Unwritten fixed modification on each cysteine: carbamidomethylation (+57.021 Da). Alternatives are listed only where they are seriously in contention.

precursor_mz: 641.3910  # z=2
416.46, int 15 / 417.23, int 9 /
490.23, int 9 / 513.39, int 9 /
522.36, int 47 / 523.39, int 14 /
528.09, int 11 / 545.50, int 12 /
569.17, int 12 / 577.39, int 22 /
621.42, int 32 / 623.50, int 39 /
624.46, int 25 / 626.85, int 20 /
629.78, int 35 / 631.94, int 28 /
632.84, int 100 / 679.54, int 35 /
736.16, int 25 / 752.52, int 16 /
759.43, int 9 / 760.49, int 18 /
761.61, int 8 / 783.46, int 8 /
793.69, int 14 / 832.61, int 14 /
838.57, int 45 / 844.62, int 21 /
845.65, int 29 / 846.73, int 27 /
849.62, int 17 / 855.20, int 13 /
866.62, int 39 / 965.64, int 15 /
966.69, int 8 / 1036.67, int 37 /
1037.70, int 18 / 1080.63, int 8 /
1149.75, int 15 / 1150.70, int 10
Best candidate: K[Label:2H(4)]LAVNMVPFPR[Label:13C(6)]
Confidence: 99%
Competing matches: -
Modified residues: a SILAC label on K1 and a heavy SILAC label on R11
Molecular formula: C53[13C]6H94[2H]4N16O13S
Calculated mass: 1280.7672 Da
Matched intensity: 45%
Cleavages seen: 7 of 10
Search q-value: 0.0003
Measured neutral mass: 1280.767 Da
Peak labels: b4 416.46, b5-NH3 513.39, y4 522.36, y4 isotope 523.39, y5 621.42, precursor-H2O++ 632.84, y6 752.52, b7 760.49, b7 isotope 761.61, y7 866.62, y8 965.64, y8 isotope 966.69, y9 1036.67, y9 isotope 1037.70, y10 1149.75, y10 isotope 1150.70

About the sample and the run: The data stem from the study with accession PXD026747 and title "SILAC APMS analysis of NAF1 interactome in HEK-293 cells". Species of origin: Homo sapiens. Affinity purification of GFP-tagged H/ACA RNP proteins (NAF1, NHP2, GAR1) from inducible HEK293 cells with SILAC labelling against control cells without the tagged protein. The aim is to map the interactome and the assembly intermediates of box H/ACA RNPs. Recorded for this sample: strain: Flp-In T-REx 293; material: cells; time: 3 h induction. Peptides were produced with trypsin as the protease. Note that the instrument was LTQ Orbitrap Elite. Expect fragment mass errors of up to 0.5 m/z.